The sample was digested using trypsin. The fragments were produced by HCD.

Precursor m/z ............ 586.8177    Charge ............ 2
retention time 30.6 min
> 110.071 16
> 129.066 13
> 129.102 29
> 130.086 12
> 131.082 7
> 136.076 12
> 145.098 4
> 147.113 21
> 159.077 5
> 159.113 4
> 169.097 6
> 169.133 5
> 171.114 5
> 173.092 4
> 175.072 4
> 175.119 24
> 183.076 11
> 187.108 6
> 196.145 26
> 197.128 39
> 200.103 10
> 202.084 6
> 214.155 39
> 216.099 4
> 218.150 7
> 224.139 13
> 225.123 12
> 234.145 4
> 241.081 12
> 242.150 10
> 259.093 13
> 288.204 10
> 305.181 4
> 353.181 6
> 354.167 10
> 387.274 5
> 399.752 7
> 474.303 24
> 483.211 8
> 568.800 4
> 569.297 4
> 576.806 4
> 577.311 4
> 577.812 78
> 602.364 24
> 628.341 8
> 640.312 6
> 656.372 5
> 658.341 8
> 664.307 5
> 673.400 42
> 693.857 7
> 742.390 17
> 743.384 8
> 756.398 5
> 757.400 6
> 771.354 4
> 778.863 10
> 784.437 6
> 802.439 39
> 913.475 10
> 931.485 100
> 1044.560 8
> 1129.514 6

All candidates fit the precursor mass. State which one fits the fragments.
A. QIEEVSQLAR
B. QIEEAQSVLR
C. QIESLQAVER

(B)

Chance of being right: 99%
What each peak is:
159.113,int SV-CO
169.097,int SV-H2O
175.119,y1+
187.108,int SV
200.103,int AQ
214.155,a2+
216.099,int QS
224.139,b2-H2O+
225.123,b2-NH3+
241.081,int EE-H2O
242.150,b2+
259.093,int EE
288.204,y2+
353.181,b3-H2O+
354.167,b3-NH3+
387.274,y3+
474.303,y4+
483.211,b4-NH3+
577.812,prec-H2O++
602.364,y5+
656.372,y6-NH3+
673.400,y6+
784.437,y7-H2O+
802.439,y7+
913.475,y8-H2O+
931.485,y8+
1044.560,y9+